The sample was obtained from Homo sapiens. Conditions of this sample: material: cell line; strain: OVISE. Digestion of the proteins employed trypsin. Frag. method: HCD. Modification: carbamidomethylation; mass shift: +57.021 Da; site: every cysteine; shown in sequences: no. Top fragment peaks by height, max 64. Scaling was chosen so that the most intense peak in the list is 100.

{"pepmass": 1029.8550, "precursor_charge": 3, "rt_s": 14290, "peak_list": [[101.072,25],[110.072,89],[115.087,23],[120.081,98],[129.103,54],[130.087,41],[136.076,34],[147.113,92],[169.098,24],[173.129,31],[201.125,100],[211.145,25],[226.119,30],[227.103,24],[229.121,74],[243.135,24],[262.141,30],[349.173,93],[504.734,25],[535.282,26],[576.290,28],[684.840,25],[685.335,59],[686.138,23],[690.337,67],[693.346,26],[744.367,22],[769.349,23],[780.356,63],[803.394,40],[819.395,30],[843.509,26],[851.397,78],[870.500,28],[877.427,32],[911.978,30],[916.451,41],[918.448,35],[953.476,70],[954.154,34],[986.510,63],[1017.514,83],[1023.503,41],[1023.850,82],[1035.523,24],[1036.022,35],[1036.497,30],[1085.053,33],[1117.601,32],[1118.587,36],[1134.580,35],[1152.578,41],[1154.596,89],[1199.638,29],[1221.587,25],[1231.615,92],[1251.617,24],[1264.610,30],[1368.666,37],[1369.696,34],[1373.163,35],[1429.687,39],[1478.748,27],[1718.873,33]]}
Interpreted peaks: imm(Q) = 101.072, imm(H) = 110.072, y1-H2O+ = 129.103, y1-NH3+ = 130.087, y1+ = 147.113, a2+ = 201.125, b2+ = 229.121, y2+ = 262.141, y3+ = 349.173, y5+ = 576.290, y12++ = 684.840, y12++ iso1 = 685.335, y6+ = 690.337, b7+ = 780.356, b15++ = 803.394, y7+ = 819.395, b8+ = 851.397, y16++ = 911.978, y8+ = 918.448, y26+++ = 953.476, y9+ = 1017.514, p-H2O+++ = 1023.503, p-NH3+++ = 1023.850, b19++ = 1035.523, b19++ iso1 = 1036.022, b20++ = 1085.053, y20++ = 1118.587, b21++ = 1134.580, y11+ = 1231.615, b12+ = 1264.610, y12+ = 1368.666, b25++ = 1369.696, y25++ = 1373.163, b16+ = 1718.873
Plausible peptides:
1) DLIDEGHAATQLVNQLHDVVVENNLSDK at M+1 (90%)
Modifications: none; Intensity explained: 63%; Bond coverage: 16 of 27; Protein: Replication factor C subunit 4 (RFC4, P35249); Residues whose order the peaks leave open: D1-L2, D4-H7, A9-L12, V13-Q15, D18-V19, N24-L25